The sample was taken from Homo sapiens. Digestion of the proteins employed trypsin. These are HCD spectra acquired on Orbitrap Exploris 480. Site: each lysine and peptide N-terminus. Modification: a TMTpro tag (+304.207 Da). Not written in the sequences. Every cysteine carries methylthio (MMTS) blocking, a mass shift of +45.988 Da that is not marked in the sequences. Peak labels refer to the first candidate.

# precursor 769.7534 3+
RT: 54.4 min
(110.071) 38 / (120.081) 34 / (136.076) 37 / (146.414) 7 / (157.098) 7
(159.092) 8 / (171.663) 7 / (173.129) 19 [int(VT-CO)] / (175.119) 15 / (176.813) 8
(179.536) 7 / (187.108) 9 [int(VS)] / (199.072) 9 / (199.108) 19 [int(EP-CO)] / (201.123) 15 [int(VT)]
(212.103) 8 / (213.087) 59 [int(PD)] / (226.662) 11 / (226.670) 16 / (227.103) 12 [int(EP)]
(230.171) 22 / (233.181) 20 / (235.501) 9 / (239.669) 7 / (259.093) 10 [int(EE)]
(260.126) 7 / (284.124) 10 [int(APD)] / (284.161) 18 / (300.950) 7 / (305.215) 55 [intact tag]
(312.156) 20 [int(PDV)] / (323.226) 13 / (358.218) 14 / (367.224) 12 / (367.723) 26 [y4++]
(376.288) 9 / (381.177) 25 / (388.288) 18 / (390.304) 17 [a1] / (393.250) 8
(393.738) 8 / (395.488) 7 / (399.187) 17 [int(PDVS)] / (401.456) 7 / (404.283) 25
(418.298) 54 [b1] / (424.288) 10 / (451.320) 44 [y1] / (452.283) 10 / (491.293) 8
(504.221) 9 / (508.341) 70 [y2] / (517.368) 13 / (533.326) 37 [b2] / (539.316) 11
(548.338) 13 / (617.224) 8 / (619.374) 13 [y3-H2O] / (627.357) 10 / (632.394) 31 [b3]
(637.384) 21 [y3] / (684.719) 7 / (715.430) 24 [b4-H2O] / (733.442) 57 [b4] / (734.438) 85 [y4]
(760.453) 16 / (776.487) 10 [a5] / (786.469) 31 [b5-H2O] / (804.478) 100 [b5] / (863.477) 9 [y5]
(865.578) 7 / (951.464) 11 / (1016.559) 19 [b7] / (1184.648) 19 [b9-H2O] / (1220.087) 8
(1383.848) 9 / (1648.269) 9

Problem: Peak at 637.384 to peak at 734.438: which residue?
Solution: The difference is 97.054, which corresponds to proline (P), residue mass 97.053.

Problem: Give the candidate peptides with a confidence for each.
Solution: IDVTAPDVSIEEPEGK
Probability: 0.99

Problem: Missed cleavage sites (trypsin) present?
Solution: Zero.

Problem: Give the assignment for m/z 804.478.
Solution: Assignment for m/z 804.478: b5, i.e. the first 5 residues (IDVTA), charge 1+.